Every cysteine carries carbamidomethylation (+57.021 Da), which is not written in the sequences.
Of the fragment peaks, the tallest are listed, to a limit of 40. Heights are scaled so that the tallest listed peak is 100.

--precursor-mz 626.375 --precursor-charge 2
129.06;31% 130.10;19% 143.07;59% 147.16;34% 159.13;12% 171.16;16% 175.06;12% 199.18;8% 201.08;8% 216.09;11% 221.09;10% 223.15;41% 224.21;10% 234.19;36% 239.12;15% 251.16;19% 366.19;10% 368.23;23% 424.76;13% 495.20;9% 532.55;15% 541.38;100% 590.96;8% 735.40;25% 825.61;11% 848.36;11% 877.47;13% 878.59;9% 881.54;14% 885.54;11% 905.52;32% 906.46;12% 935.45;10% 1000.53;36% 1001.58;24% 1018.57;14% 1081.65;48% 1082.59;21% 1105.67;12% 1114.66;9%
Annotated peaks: 147.16 y(1) +K | 234.19 y(2) +S | 1081.65 y(10) | 541.38 y(10)++ | 590.96 y(11)++ +V | 171.16 b(2) +AV | 495.20 b(5) +PAR | 905.52 b(9) | 1018.57 b(10) +L | 1105.67 b(11) +S | 129.06 y(1)-H2O | 216.09 y(2)-H2O | 251.16 b(3)-NH3 | 1000.53 b(10)-H2O | 143.07 a(2) | 906.46 b(9) M+1 | 1082.59 y(10) M+1
Peptide: AVPARPALELSK
Assignment confidence: high
Modifications: none; Formula: C56H98N16O16; Theoretical neutral mass: 1250.7347 Da; Explained intensity: 60%; Bond coverage: 6 of 11; Taxon: Mycolicibacterium smegmatis; Precursor neutral mass: 1250.735 Da; Order taken from the database: P3-R5, P6-E9

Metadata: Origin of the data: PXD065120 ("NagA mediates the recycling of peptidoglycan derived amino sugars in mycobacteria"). Sample origin: Mycolicibacterium smegmatis. Conditions of this sample: material: whole cells; medium: Middlebrook 7H9; time: mid-exponential phase (OD600 0.8); genotype: nagA deletion mutant. Cleavage enzyme: trypsin. MS/MS acquired on Orbitrap Fusion. The fragment scans are low resolution (about ±0.5 m/z).